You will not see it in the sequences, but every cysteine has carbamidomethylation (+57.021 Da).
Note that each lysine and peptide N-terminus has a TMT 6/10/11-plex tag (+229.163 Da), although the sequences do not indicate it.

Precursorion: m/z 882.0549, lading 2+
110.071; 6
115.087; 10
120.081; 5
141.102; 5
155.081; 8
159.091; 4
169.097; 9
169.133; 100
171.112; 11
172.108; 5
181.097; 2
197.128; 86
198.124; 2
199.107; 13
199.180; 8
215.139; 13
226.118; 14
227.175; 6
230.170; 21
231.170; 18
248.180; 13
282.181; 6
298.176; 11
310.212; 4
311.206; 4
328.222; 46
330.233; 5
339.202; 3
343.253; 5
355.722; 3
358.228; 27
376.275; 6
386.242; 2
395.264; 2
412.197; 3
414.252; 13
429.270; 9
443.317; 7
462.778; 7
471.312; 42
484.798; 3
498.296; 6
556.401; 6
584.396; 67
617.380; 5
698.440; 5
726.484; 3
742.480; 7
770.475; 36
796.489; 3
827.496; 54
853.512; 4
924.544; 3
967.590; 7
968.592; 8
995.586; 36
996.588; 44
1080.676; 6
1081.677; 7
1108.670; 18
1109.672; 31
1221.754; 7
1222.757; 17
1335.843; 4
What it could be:
* QLLWGPALLITPVL | 0.99
Monoisotopic mass: 1762.0960 Da
Mass error: -0.4 ppm
Explained intensity: 83%
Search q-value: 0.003
Protein match: Lysosomal alpha-glucosidase (Gaa, P70699)
Protein positions: 743-756
Species: Mus musculus
Observed mass: 1762.095 Da
Fragment assignments: {"int(PA-CO)": 141.102, "int(GP)": 155.081, "imm W": 159.091, "int(PA)": 169.097, "int(PV-CO)": 169.133, "int(TP-CO)": 171.112, "int(TP-H2O)": 181.097, "int(PV)": 197.128, "int(TP)": 199.107, "int(LL-CO)": 199.180, "int(IT)": 215.139, "int(GPA)": 226.118, "int(LL)": 227.175, "intact tag": 230.170, "y2": 231.170, "int(PAL)": 282.181, "int(TPV)": 298.176, "y3-H2O": 310.212, "y3": 328.222, "a1": 330.233, "int(GPAL)": 339.202, "b1": 358.228, "int(PALL)": 395.264, "int(WGPA)": 412.197, "y4": 429.270, "a2": 443.317, "b2": 471.312, "a3": 556.401, "b3": 584.396, "a4": 742.480, "b4": 770.475, "b5": 827.496, "b6": 924.544, "a7": 967.590, "a7 isotope": 968.592, "b7": 995.586, "b7 isotope": 996.588, "a8": 1080.676, "a8 isotope": 1081.677, "b8": 1108.670, "b9": 1221.754}

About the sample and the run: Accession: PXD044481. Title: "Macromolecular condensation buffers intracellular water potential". Source species: Mus musculus. Conditions of this sample: material: primary lung fibroblasts; tmt channels: control, hypoosmotic, hyperosmotic, low temperature, high temperature (duplicates) mixed in one run. The digestion used trypsin. The measurements used Q Exactive as the mass spectrometer and HCD for fragmentation.